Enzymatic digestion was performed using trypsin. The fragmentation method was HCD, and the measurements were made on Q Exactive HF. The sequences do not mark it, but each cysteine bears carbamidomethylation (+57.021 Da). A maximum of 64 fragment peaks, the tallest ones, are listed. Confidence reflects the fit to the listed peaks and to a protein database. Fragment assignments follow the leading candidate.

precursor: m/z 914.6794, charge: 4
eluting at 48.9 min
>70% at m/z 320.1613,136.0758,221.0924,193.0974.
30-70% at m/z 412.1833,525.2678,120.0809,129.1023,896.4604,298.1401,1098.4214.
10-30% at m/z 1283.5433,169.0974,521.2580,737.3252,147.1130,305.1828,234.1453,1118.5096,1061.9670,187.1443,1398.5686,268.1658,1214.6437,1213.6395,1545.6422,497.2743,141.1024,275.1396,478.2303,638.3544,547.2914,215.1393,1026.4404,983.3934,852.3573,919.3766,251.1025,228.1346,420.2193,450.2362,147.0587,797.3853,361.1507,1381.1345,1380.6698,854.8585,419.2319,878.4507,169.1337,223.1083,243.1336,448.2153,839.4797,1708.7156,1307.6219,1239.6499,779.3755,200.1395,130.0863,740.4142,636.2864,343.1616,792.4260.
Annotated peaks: none
Possible peptides: not identified
Measured neutral mass: 3654.688 Da